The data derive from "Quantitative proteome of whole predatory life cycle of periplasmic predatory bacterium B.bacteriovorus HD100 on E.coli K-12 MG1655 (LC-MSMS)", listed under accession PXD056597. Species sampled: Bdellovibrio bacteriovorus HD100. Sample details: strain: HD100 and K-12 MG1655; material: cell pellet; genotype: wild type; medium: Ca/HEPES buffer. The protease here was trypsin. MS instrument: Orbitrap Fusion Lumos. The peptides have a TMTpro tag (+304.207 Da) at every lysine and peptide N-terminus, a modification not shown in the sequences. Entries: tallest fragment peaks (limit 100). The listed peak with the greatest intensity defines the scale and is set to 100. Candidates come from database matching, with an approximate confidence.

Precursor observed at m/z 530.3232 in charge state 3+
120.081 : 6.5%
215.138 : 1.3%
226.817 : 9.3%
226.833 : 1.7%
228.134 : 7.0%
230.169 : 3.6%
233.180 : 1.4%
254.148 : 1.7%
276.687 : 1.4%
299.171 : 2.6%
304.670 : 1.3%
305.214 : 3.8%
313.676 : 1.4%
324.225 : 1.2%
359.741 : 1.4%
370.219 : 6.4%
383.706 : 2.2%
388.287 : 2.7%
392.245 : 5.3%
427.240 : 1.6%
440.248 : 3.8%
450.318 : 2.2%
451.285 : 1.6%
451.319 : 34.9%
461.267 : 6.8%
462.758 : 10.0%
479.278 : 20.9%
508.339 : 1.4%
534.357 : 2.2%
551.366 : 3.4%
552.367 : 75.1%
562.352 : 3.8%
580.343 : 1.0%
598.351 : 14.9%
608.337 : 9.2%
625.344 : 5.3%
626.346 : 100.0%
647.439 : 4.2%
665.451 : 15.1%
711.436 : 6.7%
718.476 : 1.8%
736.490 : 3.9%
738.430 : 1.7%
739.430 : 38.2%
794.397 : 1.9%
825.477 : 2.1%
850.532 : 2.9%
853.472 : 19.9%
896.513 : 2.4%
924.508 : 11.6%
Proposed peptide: SSFINALTK (prob. 99%)
Calculated monoisotopic mass: 1587.9481 Da
Error: -0.2 ppm
Backbone bonds with an ion: 8 of 8
Protein: Probable GTP-binding protein EngB (engB, Q6MPP2)
Residues whose order the peaks leave open: none
Ion assignments: b3+ 626.346; y2+ 552.367; b4+ 739.430; y1+ 451.319; b2+ 479.278; b5+ 853.472; y3+ 665.451; a3+ 598.351; b6+ 924.508; b3-H2O+ 608.337; internal-IN 228.134; b2-H2O+ 461.267; a4+ 711.436; Imm-F 120.081; b1+ 392.245; y3-H2O+ 647.439; y4+ 736.490; tag ion 305.214; y5+ 850.532; internal-INA 299.171; a6+ 896.513; y2-H2O+ 534.357; a5+ 825.477; y4-H2O+ 718.476; a2+ 451.285; y2++ 276.687; y4-H2O++ 359.741; internal-LT 215.138; y3-H2O++ 324.225